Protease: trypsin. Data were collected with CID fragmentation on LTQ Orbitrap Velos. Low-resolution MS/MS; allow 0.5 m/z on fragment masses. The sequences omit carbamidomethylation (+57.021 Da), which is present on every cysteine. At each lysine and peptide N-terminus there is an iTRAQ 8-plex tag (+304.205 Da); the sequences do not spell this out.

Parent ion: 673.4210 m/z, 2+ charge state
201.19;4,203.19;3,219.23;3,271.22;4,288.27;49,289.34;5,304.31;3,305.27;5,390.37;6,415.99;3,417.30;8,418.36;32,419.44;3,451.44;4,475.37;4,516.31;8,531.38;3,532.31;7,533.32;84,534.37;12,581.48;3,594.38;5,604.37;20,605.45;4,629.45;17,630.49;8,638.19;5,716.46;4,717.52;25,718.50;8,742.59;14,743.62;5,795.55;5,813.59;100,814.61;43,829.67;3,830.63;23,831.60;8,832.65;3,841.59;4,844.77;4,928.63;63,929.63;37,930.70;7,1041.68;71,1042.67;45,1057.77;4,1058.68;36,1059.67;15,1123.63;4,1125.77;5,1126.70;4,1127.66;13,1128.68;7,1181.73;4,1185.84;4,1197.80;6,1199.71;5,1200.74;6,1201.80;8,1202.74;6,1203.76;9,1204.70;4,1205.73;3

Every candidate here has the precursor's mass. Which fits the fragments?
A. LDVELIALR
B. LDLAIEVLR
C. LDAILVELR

The peptide is LDAILVELR (C). Compare the matched b and y ions: 6 for A, 10 for B and 13 for C.

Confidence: very high
Matched peaks: y2 288.27; y3 417.30; y5 629.45; y6 742.59; y7 813.59; y8 928.63; b1 418.36; b2 533.32; b3 604.37; b4 717.52; b5 830.63; b7 1058.68; y2-NH3 271.22; y7-H2O 795.55; a1 390.37; b1 iso1 419.44; b2 iso1 534.37; b3 iso1 605.45; y5 iso1 630.49; b4 iso1 718.50; y6 iso1 743.62; y7 iso1 814.61; b5 iso1 831.60; b7 iso1 1059.67